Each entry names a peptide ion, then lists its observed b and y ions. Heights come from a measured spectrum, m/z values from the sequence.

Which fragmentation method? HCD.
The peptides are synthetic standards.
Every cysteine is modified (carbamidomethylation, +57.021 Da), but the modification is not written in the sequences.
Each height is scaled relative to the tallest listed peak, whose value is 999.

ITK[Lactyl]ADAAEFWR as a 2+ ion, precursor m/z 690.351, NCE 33
```
175.119 ... 136 = y1
215.139 ... 66 = b2
361.198 ... 61 = y2
415.255 ... 37 = b3
486.292 ... 17 = b4
508.267 ... 124 = y3
583.285 ... 49 = y9++
601.319 ... 7 = b5
633.809 ... 32 = y10++
637.309 ... 101 = y4
708.346 ... 196 = y5
779.383 ... 430 = y6
894.410 ... 677 = y7
965.448 ... 999 = y8
1165.564 ... 410 = y9
1266.611 ... 116 = y10
```

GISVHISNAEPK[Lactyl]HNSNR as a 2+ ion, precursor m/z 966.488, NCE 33
```
171.113 ... 71 = b2
175.119 ... 49 = y1
258.145 ... 105 = b3
376.194 ... 71 = y3
490.237 ... 91 = y4
494.272 ... 455 = b5
607.356 ... 187 = b6
627.296 ... 134 = y5
694.388 ... 72 = b7
788.385 ... 188 = y13++
879.468 ... 79 = b9
924.465 ... 685 = y7
1008.511 ... 95 = b10
1053.507 ... 94 = y8
1124.544 ... 145 = y9
1238.587 ... 261 = y10
1325.619 ... 999 = y11
1438.703 ... 457 = y12
1575.762 ... 175 = y13
```

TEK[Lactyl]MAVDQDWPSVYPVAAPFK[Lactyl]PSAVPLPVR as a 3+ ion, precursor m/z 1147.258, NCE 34
```
175.119 ... 95 = y1
231.098 ... 23 = b2
371.240 ... 47 = y3
431.214 ... 195 = b3
562.254 ... 71 = b4
568.345 ... 29 = y10++
581.377 ... 299 = y5
633.291 ... 140 = b5
680.445 ... 58 = y6
690.406 ... 26 = y12++
732.360 ... 96 = b6
751.482 ... 44 = y7
838.515 ... 73 = y8
847.387 ... 28 = b7
935.567 ... 864 = y9
1090.472 ... 77 = b9
1135.683 ... 118 = y10
1276.551 ... 74 = b10
1282.752 ... 71 = y11
1379.805 ... 999 = y12
1450.842 ... 159 = y13
1521.879 ... 118 = y14
1620.947 ... 47 = y15
1718.000 ... 268 = y16
```

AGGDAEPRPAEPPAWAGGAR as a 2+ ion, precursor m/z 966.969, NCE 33
```
129.066 ... 6 = b2
175.119 ... 120 = y1
186.087 ... 14 = b3
246.156 ... 10 = y2
301.114 ... 44 = b4
303.178 ... 10 = y3
360.199 ... 33 = y4
372.151 ... 14 = b5
431.236 ... 24 = y5
501.194 ... 41 = b6
590.299 ... 11 = y12++
617.315 ... 23 = y6
716.876 ... 999 = y14++
751.855 ... 11 = b15++
754.348 ... 86 = b8
781.397 ... 15 = y15++
785.405 ... 21 = y8
787.373 ... 11 = b16++
816.916 ... 569 = y16++
874.429 ... 21 = y17++
882.458 ... 459 = y9
902.940 ... 10 = y18++
922.438 ... 12 = b10
1011.501 ... 29 = y10
1051.480 ... 287 = b11
1082.538 ... 22 = y11
1179.591 ... 307 = y12
1316.623 ... 55 = b14
1502.702 ... 26 = b15
1573.739 ... 21 = b16
1630.761 ... 10 = b17
1758.819 ... 18 = b19
```

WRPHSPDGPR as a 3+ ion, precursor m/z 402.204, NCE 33
```
175.119 ... 220 = y1
271.140 ... 280 = y5++
272.172 ... 32 = y2
289.153 ... 309 = b4++
329.193 ... 999 = y3
332.669 ... 118 = b5++
343.188 ... 123 = b2
444.220 ... 310 = y4
541.273 ... 414 = y5
577.299 ... 155 = b4
628.305 ... 81 = y6
664.331 ... 34 = b5
```

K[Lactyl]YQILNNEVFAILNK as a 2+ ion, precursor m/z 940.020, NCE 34
```
147.113 ... 157 = y1
261.156 ... 348 = y2
364.187 ... 775 = b2
374.240 ... 447 = y3
487.324 ... 216 = y4
492.245 ... 999 = b3
538.275 ... 45 = b8++
558.361 ... 232 = y5
605.329 ... 155 = b4
705.429 ... 250 = y6
718.413 ... 36 = b5
804.498 ... 124 = y7
933.540 ... 60 = y8
1047.583 ... 111 = y9
1075.542 ... 55 = b8
1161.626 ... 175 = y10
1174.610 ... 22 = b9
1274.710 ... 245 = y11
1387.794 ... 93 = y12
1515.853 ... 61 = y13
1678.916 ... 28 = y14
```

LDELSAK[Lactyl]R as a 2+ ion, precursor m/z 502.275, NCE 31
```
175.119 ... 264 = y1
229.118 ... 693 = b2
267.156 ... 59 = y4++
323.698 ... 32 = y5++
358.161 ... 413 = b3
375.235 ... 79 = y2
388.219 ... 1 = y6++
446.272 ... 238 = y3
471.245 ... 28 = b4
533.304 ... 999 = y4
558.277 ... 2 = b5
646.388 ... 457 = y5
775.431 ... 528 = y6
890.458 ... 486 = y7
```

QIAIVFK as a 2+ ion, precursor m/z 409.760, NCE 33
```
147.113 ... 999 = y1
294.181 ... 622 = y2
313.187 ... 287 = b3
393.250 ... 243 = y3
506.334 ... 50 = y4
577.371 ... 58 = y5
```